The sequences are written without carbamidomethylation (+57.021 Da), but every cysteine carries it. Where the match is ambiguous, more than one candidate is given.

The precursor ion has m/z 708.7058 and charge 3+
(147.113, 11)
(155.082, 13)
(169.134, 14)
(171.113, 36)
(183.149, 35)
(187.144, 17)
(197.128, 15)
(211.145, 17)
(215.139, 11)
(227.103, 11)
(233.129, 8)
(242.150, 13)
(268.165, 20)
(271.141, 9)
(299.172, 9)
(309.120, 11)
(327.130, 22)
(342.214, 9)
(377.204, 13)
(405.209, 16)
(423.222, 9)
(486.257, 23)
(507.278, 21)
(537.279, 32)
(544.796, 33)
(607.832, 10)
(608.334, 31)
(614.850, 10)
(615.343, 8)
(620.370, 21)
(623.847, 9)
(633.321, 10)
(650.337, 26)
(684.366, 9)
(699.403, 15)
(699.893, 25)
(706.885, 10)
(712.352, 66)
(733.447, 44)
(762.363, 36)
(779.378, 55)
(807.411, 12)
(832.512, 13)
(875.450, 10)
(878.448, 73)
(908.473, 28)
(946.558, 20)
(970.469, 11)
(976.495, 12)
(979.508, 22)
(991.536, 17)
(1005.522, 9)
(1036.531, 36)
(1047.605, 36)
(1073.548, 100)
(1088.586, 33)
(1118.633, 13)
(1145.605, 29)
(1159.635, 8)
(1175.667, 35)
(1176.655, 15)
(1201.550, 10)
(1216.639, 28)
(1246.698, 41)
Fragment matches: 878.448 (y8) | 712.352 (b6) | 779.378 (y7) | 1036.531 (b10) | 183.149 (PI-CO internal) | 544.796 (y10 2+) | 1088.586 (y10) | 1145.605 (y11) | 908.473 (b8) | 1216.639 (y12) | 650.337 (y6) | 486.257 (b4) | 979.508 (b9) | 268.165 (PVA internal) | 211.145 (PI internal) | 991.536 (y9) | 405.209 (b7 2+) | 197.128 (VP internal) | 169.134 (VP-CO internal) | 377.204 (y3) | 155.082 (GP internal) | 227.103 (PE internal) | 147.113 (y1) | 706.885 (y14 2+) | 423.222 (VPEP internal)
Putative peptide: KEEVPEPVAGPIVESSVTEK
Est. probability: 99%
Modified residues: none | Elemental formula: C93H154N22O34 | Theoretical neutral mass: 2123.0998 Da | Backbone bonds with an ion: 12 of 19 | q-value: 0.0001 | Source protein: Cruciform DNA-recognizing protein 1 (CRP1, P38845) | Residues: 251-270
Likely co-fragmented peptide: AVAGATNVLITTASK (2+, m/z 708.91): 171.113 (b2) | 242.150 (b3) | 299.172 (b4) | 507.278 (y5) | 684.366 (b8) | 733.447 (y7) | 832.512 (y8) | 946.558 (y9) | 1047.605 (y10) | 1175.667 (y12) | 1246.698 (y13)

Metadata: Organism: Saccharomyces cerevisiae. The sample: treatment: anti-FLAG pull-down (bait Xrn1-FLAG); extract: SDS-PAGE in-gel tryptic digest. Digest: trypsin. Mass spectrometer: Q Exactive. Fragmentation method: HCD.